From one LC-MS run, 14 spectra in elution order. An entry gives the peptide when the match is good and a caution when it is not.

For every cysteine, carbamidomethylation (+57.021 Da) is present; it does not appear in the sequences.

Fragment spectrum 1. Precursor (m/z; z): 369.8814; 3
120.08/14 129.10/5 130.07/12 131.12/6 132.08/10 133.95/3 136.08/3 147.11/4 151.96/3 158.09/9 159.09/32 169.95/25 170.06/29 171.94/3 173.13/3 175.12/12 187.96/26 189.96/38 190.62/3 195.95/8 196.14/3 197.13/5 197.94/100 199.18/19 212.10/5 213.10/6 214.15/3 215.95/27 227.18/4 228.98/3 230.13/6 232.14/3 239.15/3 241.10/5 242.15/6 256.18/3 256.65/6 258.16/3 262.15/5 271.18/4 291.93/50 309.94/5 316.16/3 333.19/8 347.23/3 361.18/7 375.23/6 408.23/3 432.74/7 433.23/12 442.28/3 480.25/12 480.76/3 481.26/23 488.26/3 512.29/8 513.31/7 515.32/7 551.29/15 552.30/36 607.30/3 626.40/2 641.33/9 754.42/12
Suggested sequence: none found

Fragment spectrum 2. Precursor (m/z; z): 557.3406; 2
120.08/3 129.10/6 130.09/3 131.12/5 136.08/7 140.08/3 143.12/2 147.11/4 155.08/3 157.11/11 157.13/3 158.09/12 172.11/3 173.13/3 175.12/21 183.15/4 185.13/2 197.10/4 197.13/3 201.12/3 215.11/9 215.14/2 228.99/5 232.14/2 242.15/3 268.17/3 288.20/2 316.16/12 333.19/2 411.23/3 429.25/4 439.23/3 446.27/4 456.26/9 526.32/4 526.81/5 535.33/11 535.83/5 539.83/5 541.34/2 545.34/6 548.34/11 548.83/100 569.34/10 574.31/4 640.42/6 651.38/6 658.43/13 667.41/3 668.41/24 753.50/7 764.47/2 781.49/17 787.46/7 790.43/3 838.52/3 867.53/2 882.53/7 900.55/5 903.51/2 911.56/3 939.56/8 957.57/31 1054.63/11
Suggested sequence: RVAEVLK[+14.0157]ER - tentative, 60%; alternatively RVAEVLKE[+14.0157]R - doubtful, 20%; alternatively RVAELVK[+14.0157]ER - doubtful, 10%
Marked peaks, assuming the first: y1 175.12, y3 446.27, y5 658.43, y6 787.46, y8 957.57, b4 456.26, b6 668.41, b8 939.56, y1-H2O 157.11, y1-NH3 158.09, y3-NH3 429.25, y5-H2O 640.42, b4-NH3 439.23, b6-NH3 651.38, a8 911.56, precursor-H2O^2+ 548.34, precursor-NH3^2+ 548.83

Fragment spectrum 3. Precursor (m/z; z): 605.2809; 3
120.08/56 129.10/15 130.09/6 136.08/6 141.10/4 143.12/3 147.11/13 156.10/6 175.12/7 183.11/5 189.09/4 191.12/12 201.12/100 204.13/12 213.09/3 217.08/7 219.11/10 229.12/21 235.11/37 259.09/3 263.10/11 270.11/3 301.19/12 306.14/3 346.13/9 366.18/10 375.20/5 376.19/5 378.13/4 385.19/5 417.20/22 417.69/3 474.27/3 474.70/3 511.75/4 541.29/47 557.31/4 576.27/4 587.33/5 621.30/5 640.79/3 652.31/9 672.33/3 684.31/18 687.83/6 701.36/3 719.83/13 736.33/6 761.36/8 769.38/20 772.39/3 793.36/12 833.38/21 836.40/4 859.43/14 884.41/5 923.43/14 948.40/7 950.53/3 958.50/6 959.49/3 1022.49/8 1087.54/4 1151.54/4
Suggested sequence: no confident match

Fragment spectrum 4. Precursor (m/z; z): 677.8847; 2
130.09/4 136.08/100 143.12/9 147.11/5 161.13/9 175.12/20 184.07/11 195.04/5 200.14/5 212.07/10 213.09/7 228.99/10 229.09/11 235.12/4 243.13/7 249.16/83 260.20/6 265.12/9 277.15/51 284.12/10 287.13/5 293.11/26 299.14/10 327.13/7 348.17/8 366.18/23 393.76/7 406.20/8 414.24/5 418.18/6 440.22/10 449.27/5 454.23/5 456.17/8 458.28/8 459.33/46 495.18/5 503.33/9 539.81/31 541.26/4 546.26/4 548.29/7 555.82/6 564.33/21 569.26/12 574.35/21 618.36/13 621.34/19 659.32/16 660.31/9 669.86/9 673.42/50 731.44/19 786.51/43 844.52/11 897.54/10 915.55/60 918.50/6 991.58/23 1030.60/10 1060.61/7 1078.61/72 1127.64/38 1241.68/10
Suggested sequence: LYYEIVDGK[+14.0157]IK - fairly confident, 85%; alternatively other - doubtful, 15%
Modified residues: methylation on K9; Precursor mass error: +0.3 ppm; Matched intensity: 68%
Marked peaks: y1 147.11, y2 260.20, y4 459.33, y5 574.35, y6 673.42, y7 786.51, y7^2+ 393.76, y8 915.55, y8^2+ 458.28, y9 1078.61, y9^2+ 539.81, y10 1241.68, y10^2+ 621.34, b2 277.15, b3 440.22, b4 569.26, b9^2+ 548.29, y1-NH3 130.09, y8-H2O 897.54, y8-H2O^2+ 449.27, y9-H2O 1060.61, a2 249.16, a4 541.26, GK[+14.0157] internal 200.14, EI internal 243.13, YE-CO internal 265.12, YE internal 293.11, YY-CO internal 299.14, YY internal 327.13, YEI internal 406.20, VDGK[+14.0157] internal 414.24, YYE internal 456.17, imm Y 136.08

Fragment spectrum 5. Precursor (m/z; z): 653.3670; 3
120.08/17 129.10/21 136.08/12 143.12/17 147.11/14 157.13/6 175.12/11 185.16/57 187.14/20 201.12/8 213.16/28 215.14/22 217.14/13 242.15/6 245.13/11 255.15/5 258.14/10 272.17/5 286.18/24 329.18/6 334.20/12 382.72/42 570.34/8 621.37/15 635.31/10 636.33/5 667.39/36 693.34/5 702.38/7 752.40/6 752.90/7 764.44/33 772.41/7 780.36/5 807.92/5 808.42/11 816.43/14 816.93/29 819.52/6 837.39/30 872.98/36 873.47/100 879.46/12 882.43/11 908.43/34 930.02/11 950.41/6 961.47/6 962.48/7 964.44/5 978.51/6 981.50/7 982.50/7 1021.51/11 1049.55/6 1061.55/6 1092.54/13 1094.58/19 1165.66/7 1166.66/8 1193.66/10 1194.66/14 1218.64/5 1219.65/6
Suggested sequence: VIIQERPEEVPPGQIPR selected as M+1 - confident, 99%
Modified residues: none; Matched intensity: 54%
Marked peaks: y1 175.12, y2 272.17, y5 570.34, y6 667.39, y6^2+ 334.20, y7 764.44, y7^2+ 382.72, y11 1218.64, y13^2+ 752.40, y14^2+ 816.43, y15^2+ 872.98, b2 213.16, b9 1094.58, b10 1193.66, y2-NH3 255.15, y14-NH3^2+ 807.92, a2 185.16, a10 1165.66, y13^2+ isotope 752.90, y14-NH3^2+ isotope 808.42, y14^2+ isotope 816.93, y15^2+ isotope 873.47, a10 isotope 1166.66, b10 isotope 1194.66, y11 isotope 1219.65

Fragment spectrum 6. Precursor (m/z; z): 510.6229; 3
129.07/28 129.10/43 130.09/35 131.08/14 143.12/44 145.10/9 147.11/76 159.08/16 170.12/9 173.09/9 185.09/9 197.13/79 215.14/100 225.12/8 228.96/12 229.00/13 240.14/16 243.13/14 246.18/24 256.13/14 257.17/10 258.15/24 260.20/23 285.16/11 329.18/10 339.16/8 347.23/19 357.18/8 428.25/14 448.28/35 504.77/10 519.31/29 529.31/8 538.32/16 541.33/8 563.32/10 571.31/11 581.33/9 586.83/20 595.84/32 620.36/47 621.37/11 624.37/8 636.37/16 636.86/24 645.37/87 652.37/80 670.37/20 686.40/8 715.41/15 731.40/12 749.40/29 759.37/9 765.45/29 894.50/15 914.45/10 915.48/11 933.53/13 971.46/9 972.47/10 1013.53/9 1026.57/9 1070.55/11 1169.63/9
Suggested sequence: TGVSRED[+14.0157]LAEVVIK - doubtful, 20%; alternatively TGVSRE[+14.0157]DLAEVVIK - doubtful, 10%; alternatively TGVSR[+14.0157]EDLAEVVIK - doubtful, 10%; alternatively other - tentative, 60%
Marked peaks, assuming the first: y1 147.11, y2 260.20, y11^2+ 636.86, y12^2+ 686.40, b2 159.08, b3 258.15, b7 759.37, y1-H2O 129.10, y1-NH3 130.09, b3-H2O 240.14, a2 131.08

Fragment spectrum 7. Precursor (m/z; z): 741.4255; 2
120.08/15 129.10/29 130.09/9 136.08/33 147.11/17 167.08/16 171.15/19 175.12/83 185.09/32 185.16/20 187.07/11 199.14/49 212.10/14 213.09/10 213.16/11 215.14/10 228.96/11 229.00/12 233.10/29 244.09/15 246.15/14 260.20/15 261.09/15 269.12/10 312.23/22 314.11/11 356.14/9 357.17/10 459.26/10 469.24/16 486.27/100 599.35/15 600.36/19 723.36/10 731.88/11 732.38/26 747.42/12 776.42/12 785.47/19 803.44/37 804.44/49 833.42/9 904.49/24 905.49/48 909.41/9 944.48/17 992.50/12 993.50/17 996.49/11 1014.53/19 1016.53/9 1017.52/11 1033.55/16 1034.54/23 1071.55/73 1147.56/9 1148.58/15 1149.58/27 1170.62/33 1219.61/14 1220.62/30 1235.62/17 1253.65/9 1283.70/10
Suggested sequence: VVIVGGGN[+0.9840]GGLVVANR - fairly confident, 85%; alternatively other - doubtful, 15%
Modified residues: deamidation on N8; Precursor mass error: +0.2 ppm; Matched intensity: 25%
Marked peaks: y1 175.12, y4 459.26, y8 785.47, y11 1014.53, y12 1071.55, y13 1170.62, y14 1283.70, b2 199.14, b3 312.23, a2 171.15

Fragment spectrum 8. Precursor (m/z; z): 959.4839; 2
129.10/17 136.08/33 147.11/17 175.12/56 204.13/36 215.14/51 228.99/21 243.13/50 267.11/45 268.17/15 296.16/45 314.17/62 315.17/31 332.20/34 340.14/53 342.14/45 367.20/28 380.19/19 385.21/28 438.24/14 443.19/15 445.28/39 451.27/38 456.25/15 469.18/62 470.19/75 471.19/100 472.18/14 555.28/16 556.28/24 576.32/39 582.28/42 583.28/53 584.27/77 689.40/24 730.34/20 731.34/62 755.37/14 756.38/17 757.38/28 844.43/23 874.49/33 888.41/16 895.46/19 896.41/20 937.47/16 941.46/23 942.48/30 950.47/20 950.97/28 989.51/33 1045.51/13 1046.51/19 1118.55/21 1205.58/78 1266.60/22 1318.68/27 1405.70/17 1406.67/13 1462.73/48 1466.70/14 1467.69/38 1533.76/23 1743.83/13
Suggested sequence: ELAAAGSISEN[+0.9840]GQLMIQGK - confident, 99%
Modified residues: deamidation on N11; Precursor mass error: +1.0 ppm; Matched intensity: 41%
Marked peaks: y1 147.11, y2 204.13, y3 332.20, y4 445.28, y5 576.32, y6 689.40, y8 874.49, y9 989.51, y10 1118.55, y11 1205.58, y12 1318.68, y13 1405.70, y14 1462.73, y15 1533.76, b2 243.13, b3 314.17, b4 385.21, b5 456.25, y1-H2O 129.10, y3-NH3 315.17, b3-H2O 296.16, b4-H2O 367.20, b5-H2O 438.24, a2 215.14, precursor-H2O^2+ 950.47, precursor-NH3^2+ 950.97

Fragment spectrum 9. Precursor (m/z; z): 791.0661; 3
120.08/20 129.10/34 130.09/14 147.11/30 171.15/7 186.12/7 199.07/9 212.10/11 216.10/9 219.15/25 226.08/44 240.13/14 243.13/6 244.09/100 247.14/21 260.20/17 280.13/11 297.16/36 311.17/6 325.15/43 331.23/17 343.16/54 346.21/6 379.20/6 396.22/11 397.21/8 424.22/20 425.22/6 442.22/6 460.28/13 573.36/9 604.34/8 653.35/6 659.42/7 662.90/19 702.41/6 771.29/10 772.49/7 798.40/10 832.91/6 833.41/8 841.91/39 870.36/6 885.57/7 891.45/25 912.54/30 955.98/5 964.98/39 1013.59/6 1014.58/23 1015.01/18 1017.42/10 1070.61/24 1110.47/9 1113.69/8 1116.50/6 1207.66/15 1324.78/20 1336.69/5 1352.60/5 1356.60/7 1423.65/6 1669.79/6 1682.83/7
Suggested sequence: ENVVFVSGSDEHGTPIEIEAIK selected as M+1 - confident, 99%
Modified residues: none; Matched intensity: 72%
Marked peaks: y1 147.11, y2 260.20, y3 331.23, y4 460.28, y5 573.36, y6 702.41, y8 912.54, y9 1013.59, y10 1070.61, y11 1207.66, y11^2+ 604.34, y15^2+ 798.40, y16 1682.83, y16^2+ 841.91, y17^2+ 891.45, y18^2+ 964.98, b2 244.09, b3 343.16, b4 442.22, y1-H2O 129.10, y1-NH3 130.09, y16-H2O^2+ 832.91, y16-NH3^2+ 833.41, b2-H2O 226.08, b3-H2O 325.15, b4-H2O 424.22, a2 216.10, VF-CO internal 219.15, IE internal 243.13, VF internal 247.14, VVF internal 346.21, PIEIEA internal 653.35, imm F 120.08, y9 isotope 1014.58

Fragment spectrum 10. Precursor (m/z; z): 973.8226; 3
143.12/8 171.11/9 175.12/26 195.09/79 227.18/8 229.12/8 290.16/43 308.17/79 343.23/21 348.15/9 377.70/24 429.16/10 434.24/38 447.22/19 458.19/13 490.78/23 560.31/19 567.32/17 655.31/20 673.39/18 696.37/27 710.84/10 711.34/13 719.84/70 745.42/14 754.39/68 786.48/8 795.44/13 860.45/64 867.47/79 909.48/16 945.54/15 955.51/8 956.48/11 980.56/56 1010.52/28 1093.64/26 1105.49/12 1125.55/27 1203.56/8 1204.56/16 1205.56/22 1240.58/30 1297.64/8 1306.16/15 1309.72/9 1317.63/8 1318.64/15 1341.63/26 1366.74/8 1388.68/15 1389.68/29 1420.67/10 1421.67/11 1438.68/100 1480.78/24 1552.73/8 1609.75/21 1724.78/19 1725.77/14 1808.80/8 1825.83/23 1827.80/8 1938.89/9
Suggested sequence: HGIPSYVILLTDGNPTDDTNVETYKR selected as M+1 - confident, 99%
Modified residues: none; Matched intensity: 80%
Marked peaks: y1 175.12, y4 567.32, y5 696.37, y6 795.44, y7 909.48, y8 1010.52, y9 1125.55, y10 1240.58, y11 1341.63, y12 1438.68, y12^2+ 719.84, y13 1552.73, y14 1609.75, y15 1724.78, y16 1825.83, y17 1938.89, y23^2+ 1306.16, b2 195.09, b3 308.17, b6 655.31, b7 754.39, b7^2+ 377.70, b8 867.47, b8^2+ 434.24, b9 980.56, b9^2+ 490.78, b10 1093.64, b12 1309.72, b13 1366.74, b14 1480.78, y12-H2O 1420.67, y12-NH3 1421.67, y12-H2O^2+ 710.84, y12-NH3^2+ 711.34, y16-NH3 1808.80, y23-NH3^2+ 1297.64, b3-H2O 290.16, GI-CO internal 143.12, GI internal 171.11, IL internal 227.18, VE internal 229.12, PSY internal 348.15, PTDD internal 429.16, PSYV internal 447.22, PSYVI internal 560.31, PSYVIL internal 673.39

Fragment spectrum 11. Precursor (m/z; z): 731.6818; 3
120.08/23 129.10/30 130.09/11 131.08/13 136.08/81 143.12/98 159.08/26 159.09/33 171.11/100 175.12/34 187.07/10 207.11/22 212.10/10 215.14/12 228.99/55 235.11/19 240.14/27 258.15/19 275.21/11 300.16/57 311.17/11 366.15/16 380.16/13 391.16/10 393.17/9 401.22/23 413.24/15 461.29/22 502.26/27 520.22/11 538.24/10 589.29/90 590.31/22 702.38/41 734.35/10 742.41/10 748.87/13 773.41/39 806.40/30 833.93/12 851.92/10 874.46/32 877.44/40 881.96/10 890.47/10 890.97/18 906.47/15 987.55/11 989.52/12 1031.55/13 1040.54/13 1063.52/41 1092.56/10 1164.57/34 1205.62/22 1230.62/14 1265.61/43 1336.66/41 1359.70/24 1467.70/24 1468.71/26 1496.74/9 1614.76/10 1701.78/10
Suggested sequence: none found

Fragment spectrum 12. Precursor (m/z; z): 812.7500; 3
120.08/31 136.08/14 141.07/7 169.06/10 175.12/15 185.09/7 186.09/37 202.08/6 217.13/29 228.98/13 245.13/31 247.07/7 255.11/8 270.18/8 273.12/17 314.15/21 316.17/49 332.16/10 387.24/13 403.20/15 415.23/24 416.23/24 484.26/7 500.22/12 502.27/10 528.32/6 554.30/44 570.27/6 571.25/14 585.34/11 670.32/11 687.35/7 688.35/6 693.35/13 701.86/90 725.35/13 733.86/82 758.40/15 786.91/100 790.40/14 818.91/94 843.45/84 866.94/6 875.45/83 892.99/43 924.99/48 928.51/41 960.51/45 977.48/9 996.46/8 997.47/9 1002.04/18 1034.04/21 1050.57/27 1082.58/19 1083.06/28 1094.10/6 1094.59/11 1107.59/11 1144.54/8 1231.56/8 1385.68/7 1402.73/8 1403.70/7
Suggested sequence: ANSPFAILGIPMDITSSFRPGSR selected as M+2 - tentative, 60%; alternatively other - tentative, 40%
Marked peaks: y1 175.12, y4 416.23, y10 1107.59, y10^2+ 554.30, b2 186.09, b3 273.12, y8-H2O 875.45, y9-NH3 977.48, b2-NH3 169.06, b3-H2O 255.11, b5-NH3 500.22, b6-H2O 570.27, b6-NH3 571.25, SPF-H2O internal 314.15, PFA internal 316.17, SPF internal 332.16, SPFA internal 403.20, imm F 120.08

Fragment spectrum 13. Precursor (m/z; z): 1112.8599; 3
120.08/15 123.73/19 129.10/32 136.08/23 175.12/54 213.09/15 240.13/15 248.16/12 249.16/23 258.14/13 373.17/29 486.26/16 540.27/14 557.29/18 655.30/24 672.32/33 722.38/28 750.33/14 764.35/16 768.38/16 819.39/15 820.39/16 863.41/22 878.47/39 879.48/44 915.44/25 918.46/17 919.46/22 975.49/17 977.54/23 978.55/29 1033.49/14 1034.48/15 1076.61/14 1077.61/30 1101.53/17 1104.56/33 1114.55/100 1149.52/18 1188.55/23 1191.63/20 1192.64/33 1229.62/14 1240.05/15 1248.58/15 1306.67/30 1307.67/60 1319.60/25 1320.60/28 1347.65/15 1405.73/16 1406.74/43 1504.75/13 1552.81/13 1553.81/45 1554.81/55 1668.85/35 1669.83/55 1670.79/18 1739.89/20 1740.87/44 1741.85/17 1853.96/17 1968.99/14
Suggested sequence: YIGSDIDVPAPDVNTDSQIM[+15.9949]SWFLDEYTK selected as M+1 - doubtful, 30%; alternatively YIGSDIDVP[+15.9949]APDVNTDSQIMSWFLDEYTK selected as M+1 - doubtful, 25%; alternatively YIGSDIDVPAP[+15.9949]DVNTDSQIMSWFLDEYTK selected as M+1 - doubtful, 25%; alternatively other - doubtful, 20%
Marked peaks, assuming the first: y2 248.16, y4 540.27, y5 655.30, y6 768.38, y7 915.44, y8 1101.53, y9 1188.55, b7 764.35, b8 863.41, y1-H2O 129.10, a2 249.16, imm F 120.08, imm Y 136.08

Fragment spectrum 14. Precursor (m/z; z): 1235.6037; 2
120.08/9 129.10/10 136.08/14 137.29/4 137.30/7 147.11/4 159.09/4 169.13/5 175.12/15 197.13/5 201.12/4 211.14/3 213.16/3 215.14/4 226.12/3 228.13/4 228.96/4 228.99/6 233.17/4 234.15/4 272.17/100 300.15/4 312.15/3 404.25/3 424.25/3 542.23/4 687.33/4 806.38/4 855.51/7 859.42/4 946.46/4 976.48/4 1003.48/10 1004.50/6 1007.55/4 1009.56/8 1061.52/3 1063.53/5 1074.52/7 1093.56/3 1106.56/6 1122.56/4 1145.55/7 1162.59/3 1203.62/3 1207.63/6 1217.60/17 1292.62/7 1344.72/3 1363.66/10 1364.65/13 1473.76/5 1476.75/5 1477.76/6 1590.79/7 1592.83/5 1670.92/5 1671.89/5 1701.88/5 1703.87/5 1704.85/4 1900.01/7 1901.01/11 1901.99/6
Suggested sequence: N[+0.9840]AYGYPVLNIAFAAGPAAASGMWR selected as M+1 - fairly confident, 90%
Modified residues: deamidation on N1; Matched intensity: 34%
Marked peaks: y1 175.12, y9 946.46, y10 1003.48, y11 1074.52, y12 1145.55, y13 1292.62, y14 1363.66, y15 1476.75, y16 1590.79, y17 1703.87, y19 1900.01, b10 1106.56, AGP internal 226.12, PVLN internal 424.25, imm F 120.08, imm Y 136.08, imm W 159.09, y14 isotope 1364.65, y15 isotope 1477.76, y19 isotope 1901.01

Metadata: The sample: organism: Metallosphaera javensis; material: whole cells; treatment: none (host monoculture). The proteins underwent trypsin digestion. Setup: Orbitrap Exploris 480, HCD.